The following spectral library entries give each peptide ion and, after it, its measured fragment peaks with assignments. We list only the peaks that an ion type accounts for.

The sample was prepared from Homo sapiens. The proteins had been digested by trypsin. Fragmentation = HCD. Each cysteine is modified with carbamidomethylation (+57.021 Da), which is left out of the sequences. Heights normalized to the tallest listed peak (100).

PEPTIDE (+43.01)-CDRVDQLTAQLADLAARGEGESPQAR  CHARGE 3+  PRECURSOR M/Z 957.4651
(175.118;20) "y1" | (204.043;6) "b1" | (226.117;5) "int PQ" | (454.239;7) "y4-NH3" | (471.265;7) "y4" | (475.169;6) "b3" | (516.229;6) "b8 2+" | (542.743;7) "b9-H2O 2+" | (558.297;25) "y5" | (614.801;4) "y12 2+" |
(671.344;100) "y13 2+" | (672.237;5) "b5-NH3" | (689.264;37) "b5" | (744.359;14) "y7" | (817.320;6) "b6" | (820.916;4) "y16 2+" | (851.439;29) "y24 3+" | (920.460;6) "y18 2+" | (920.967;8) "y18 2+ iso1" | (951.457;10) "precursor-H2O 3+" |
(951.786;100) "precursor-NH3 3+" | (970.986;17) "b17 2+" | (1027.533;8) "y20 2+" | (1031.453;5) "b8" | (1064.009;8) "b19 2+" | (1083.051;9) "y21-NH3 2+" | (1091.559;37) "y21 2+" | (1102.484;7) "b9" | (1140.535;9) "y11-NH3" | (1148.533;5) "b21-NH3 2+" |
(1149.077;15) "y22 2+" | (1157.042;13) "b21 2+" | (1198.609;9) "y23 2+" | (1200.560;8) "b22 2+" | (1211.565;9) "y12-NH3" | (1230.549;8) "b10" | (1439.679;4) "y14-NH3" | (1440.679;6) "y14-NH3 iso1" | (1510.718;6) "y15-NH3" | (1512.659;8) "b13-NH3" |
(1529.692;27) "b13"
Certainty: high

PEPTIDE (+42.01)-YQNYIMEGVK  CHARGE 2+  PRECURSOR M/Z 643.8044
(129.102;15) "y1-H2O" | (130.086;19) "y1-NH3" | (136.075;100) "imm(Y)" | (147.112;32) "y1" | (178.085;100) "a1" | (206.080;47) "b1" | (233.093;2) "int ME-CO" | (243.108;20) "int QN" | (246.180;6) "y2" | (250.118;3) "int NY-CO" |
(261.089;11) "int ME" | (278.112;3) "int NY" | (303.201;42) "y3" | (318.110;12) "int MEG" | (334.137;18) "b2" | (391.196;9) "int NYI" | (406.171;2) "int QNY" | (414.233;11) "y4-H2O" | (417.178;9) "int MEGV" | (420.186;2) "a3" |
(432.243;26) "y4" | (448.179;9) "b3" | (532.264;27) "y9-H2O 2+" | (563.283;69) "y5" | (611.243;21) "b4" | (676.366;49) "y6" | (839.427;24) "y7" | (936.447;8) "y8-NH3" | (953.473;26) "y8"
Certainty: high

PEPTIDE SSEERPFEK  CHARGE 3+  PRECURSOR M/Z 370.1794
(102.055;34) "imm(E)" | (129.102;31) "y1-H2O" | (130.086;32) "y1-NH3" | (147.076;49) "a2" | (147.113;36) "y1" | (157.061;5) "b2-H2O" | (175.071;23) "b2" | (189.087;12) "int SE-CO" | (199.071;3) "int SE-H2O" | (217.082;8) "int SE" |
(245.128;3) "int PF" | (258.145;12) "y2-H2O" | (276.155;6) "y2" | (286.103;3) "b3-H2O" | (286.151;8) "int ER" | (338.692;7) "y5 2+" | (364.177;4) "precursor-H2O 3+" | (394.208;6) "y6-H2O 2+" | (397.182;6) "int EER-H2O" | (403.213;39) "y6 2+" |
(415.193;6) "int EER" | (423.222;3) "y3" | (458.729;30) "y7-H2O 2+" | (467.734;62) "y7 2+" | (502.225;5) "int SEER" | (502.246;8) "y8-H2O 2+" | (511.250;100) "y8 2+" | (520.276;14) "y4" | (530.272;4) "int ERPF" | (676.377;5) "y5" |
(805.419;8) "y6"
Certainty: high

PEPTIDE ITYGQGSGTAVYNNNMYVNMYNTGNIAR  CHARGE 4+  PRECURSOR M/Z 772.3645
(136.077;100) "imm(Y)" | (175.120;11) "y1" | (187.145;10) "a2" | (215.141;10) "b2" | (229.095;12) "int NN" | (246.092;7) "int NM" | (246.158;11) "y2" | (267.117;10) "int MY-CO" | (278.116;11) "int YN" | (295.113;6) "int MY" |
(349.152;6) "int YGQ" | (377.185;7) "int VYN" | (409.156;11) "int NMY" | (473.292;8) "y4" | (530.309;44) "y5" | (563.285;8) "b5" | (631.358;45) "y6" | (727.392;10) "y7-H2O" | (728.379;16) "y7-NH3" | (745.401;90) "y7" |
(847.404;11) "b9-H2O" | (890.461;7) "y8-H2O" | (891.445;16) "y8-NH3" | (908.466;49) "y8" | (918.441;18) "b10-H2O" | (936.454;20) "b10" | (1017.505;11) "b11-H2O" | (1035.518;18) "b11" | (1039.503;17) "y9" | (1135.537;6) "y10-H2O" |
(1136.534;10) "y10-NH3" | (1137.533;12) "y10-NH3 iso1" | (1153.551;33) "y10" | (1235.603;7) "y11-NH3" | (1252.625;21) "y11" | (1415.687;10) "y12"
Certainty: high